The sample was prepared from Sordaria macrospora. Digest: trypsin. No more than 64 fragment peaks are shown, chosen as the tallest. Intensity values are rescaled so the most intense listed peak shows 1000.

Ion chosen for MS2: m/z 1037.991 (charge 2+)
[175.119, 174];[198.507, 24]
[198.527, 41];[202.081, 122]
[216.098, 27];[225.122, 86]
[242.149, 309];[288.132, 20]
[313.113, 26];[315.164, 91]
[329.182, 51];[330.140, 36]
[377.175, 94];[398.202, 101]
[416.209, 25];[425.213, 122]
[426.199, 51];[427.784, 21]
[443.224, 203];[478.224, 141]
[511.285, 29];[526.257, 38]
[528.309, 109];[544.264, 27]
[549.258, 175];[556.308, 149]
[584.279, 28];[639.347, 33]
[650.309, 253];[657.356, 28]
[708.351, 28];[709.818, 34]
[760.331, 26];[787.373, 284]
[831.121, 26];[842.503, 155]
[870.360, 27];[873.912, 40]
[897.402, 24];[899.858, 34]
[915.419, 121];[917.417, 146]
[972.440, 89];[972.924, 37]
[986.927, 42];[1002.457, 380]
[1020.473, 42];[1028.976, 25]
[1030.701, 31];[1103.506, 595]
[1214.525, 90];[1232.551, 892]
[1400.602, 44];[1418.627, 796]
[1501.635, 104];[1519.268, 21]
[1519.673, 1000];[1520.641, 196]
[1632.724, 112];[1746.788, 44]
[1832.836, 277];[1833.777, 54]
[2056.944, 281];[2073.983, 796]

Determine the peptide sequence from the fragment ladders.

Neutral precursor mass: 2073.967 Da, from m/z 1037.991 at charge 2+.

y ladder from the C-terminus, baseline water + proton = 19.018:
y1 175.119: +156.101 = R
y3 377.175: +202.056 = a gap, perhaps D + S
y4 478.224: +101.049 = T
y5 549.258: +71.034 = A
y6 650.309: +101.051 = T
y7 787.373: +137.064 = H
y8 915.419: +128.046 = Q
y9 1002.457: +87.038 = S
y10 1103.506: +101.049 = T
y11 1232.551: +129.045 = E
y12 1418.627: +186.076 = W
y13 1519.673: +101.046 = T
y15 1746.788: +227.115 = a gap, perhaps L/I + N, or Q + V
Spacing between the final y ion and MH+: 328.19 = a stretch of undetermined residues

b series (read from the N-terminus; start 1.007, a proton):
b2 242.149: +241.142 = a gap, perhaps L/I + Q
b3 329.182: +87.033 = S
b4 443.224: +114.042 = N
b5 556.308: +113.084 = L/I
b6 657.356: +101.048 = T

Together the steps give (241.142 Da)SNLTWETSQHTAT(202.056 Da)R, with each open stretch written as its mass. L = Leu or Ile.

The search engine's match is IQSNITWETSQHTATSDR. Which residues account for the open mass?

241.142 = IQ (calculated 241.143)
202.056 = SD (calculated 202.059)
Its calculated mass is 2073.972 Da, and the precursor gives 2073.967.

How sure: 0.99
Interpreted peaks: 175.119 [y1], 377.175 [y3], 478.224 [y4], 549.258 [y5], 650.309 [y6], 787.373 [y7], 915.419 [y8], 1002.457 [y9], 1103.506 [y10], 1232.551 [y11], 1418.627 [y12], 709.818 [y12^2+], 1519.673 [y13], 760.331 [y13^2+], 1746.788 [y15], 873.912 [y15^2+], 917.417 [y16^2+], 242.149 [b2], 329.182 [b3], 443.224 [b4], 556.308 [b5], 657.356 [b6], 897.402 [y8-18], 1214.525 [y11-18], 1400.602 [y12-18], 972.440 [y17-18^2+], 972.924 [y17-17^2+], 225.122 [b2-17], 425.213 [b4-18], 426.199 [b4-17], 639.347 [b6-18], 528.309 [a5], 1028.976 [precursor-18^2+], 202.081 [SN internal], 216.098 [QS internal], 288.132 [TW internal], 315.164 [SNI internal], 330.140 [QSN internal]